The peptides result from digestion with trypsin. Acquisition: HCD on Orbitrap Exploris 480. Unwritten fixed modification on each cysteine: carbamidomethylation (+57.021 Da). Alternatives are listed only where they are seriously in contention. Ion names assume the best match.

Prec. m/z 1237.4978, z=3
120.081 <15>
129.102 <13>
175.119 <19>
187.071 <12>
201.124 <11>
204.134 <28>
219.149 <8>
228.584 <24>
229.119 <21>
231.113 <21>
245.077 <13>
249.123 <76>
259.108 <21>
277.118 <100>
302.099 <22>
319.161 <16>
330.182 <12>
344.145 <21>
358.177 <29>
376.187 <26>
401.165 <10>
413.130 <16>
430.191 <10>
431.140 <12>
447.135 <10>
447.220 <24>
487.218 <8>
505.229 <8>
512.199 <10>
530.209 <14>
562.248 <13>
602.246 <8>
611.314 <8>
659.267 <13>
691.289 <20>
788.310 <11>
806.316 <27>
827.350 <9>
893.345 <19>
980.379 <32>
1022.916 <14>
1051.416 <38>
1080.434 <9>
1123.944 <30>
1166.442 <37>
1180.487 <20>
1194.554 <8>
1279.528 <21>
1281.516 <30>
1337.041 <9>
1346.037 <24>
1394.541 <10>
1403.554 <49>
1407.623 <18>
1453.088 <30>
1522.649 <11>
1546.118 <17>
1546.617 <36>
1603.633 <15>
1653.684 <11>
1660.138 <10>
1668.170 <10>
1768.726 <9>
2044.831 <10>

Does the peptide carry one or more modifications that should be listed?
None.

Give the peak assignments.
204.134 y2 +GK | 319.161 y3 +D | 447.220 y4 +Q | 562.248 y5 +D | 691.289 y6 +E | 893.345 y8 +SD | 980.379 y9 +S | 1051.416 y10 +A | 1166.442 y11 +D | 1279.528 y12 +L | 1407.623 y13 +K | 1522.649 y14 +D | 1653.684 y15 +M | 827.350 y15 2+ | 1768.726 y16 +D | 2044.831 y18 +FE | 1022.916 y18 2+ | 1080.434 y19 2+ +D | 1123.944 y20 2+ +S | 1180.487 y21 2+ +I | 1281.516 y23 2+ +SD | 1346.037 y24 2+ +E | 1403.554 y25 2+ +D | 1546.118 y28 2+ +GEV | 1603.633 y29 2+ +D | 277.118 b2 +EF | 376.187 b3 +V | 505.229 b4 +E | 806.316 b7 +DGE | 1453.088 b26 2+ | 129.102 y1-H2O | 430.191 y4-NH3 | 1337.041 y24-H2O 2+ | 1394.541 y25-H2O 2+ | 259.108 b2-H2O | 358.177 b3-H2O | 487.218 b4-H2O | 602.246 b5-H2O | 659.267 b6-H2O | 788.310 b7-H2O | 249.123 a2 | 187.071 int GE | 201.124 int IS | 229.119 int VE | 245.077 int ED | 302.099 int EDG | 344.145 int VED | 401.165 int VEDG | 431.140 int EDGE | 447.135 int DESD | 120.081 imm. F | 1546.617 y28 2+ M+1

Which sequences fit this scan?
EFVEDGEVDESDISDFEDMDKLDASSDEDQDGK, probability 0.99